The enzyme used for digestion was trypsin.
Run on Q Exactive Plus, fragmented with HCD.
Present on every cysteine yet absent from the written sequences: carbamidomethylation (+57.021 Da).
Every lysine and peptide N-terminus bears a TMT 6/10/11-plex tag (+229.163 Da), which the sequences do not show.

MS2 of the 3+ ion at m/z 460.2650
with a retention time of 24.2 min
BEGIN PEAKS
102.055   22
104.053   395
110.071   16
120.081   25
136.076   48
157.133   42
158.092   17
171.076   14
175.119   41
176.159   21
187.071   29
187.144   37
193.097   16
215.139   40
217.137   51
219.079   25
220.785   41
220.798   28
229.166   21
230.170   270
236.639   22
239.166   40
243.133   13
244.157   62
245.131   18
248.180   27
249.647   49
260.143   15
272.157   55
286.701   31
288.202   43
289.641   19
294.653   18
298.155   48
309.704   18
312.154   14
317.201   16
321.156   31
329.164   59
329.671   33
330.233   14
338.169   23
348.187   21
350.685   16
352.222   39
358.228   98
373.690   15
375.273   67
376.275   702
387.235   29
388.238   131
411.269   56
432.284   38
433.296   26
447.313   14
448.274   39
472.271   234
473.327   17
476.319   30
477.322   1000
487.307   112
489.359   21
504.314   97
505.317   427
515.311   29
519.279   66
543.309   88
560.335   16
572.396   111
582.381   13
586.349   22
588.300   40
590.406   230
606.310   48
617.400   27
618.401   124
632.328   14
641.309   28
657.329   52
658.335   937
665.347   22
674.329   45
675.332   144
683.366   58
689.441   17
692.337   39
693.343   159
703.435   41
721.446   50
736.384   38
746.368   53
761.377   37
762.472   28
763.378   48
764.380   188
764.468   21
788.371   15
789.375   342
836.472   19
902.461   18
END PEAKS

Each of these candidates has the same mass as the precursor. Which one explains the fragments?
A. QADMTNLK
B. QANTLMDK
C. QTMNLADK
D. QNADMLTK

Answer: D
Matches (b and y ions) = 4 for A, 4 for B, 2 for C and 12 for D.

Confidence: confident
Explained peaks: 376.275 -> y1 | 477.322 -> y2 | 239.166 -> y2++ | 590.406 -> y3 | 721.446 -> y4 | 836.472 -> y5 | 358.228 -> b1 | 472.271 -> b2 | 543.309 -> b3 | 658.335 -> b4 | 789.375 -> b5 | 902.461 -> b6 | 572.396 -> y3-H2O | 286.701 -> y3-H2O++ | 703.435 -> y4-H2O | 352.222 -> y4-H2O++ | 641.309 -> b4-NH3 | 330.233 -> a1 | 515.311 -> a3 | 761.377 -> a5 | 187.071 -> int AD | 187.144 -> int LT-CO | 215.139 -> int LT | 217.137 -> int ML-CO | 245.131 -> int ML | 104.053 -> immonium M | 230.170 -> intact tag
Apparently also in the isolation window: SAMSSAIEK, 3+, precursor 461.26. Ions: 388.238 -> b2 | 505.317 -> y2 | 519.279 -> b3 | 606.310 -> b4 | 618.401 -> y3 | 689.441 -> y4 | 693.343 -> b5 | 764.380 -> b6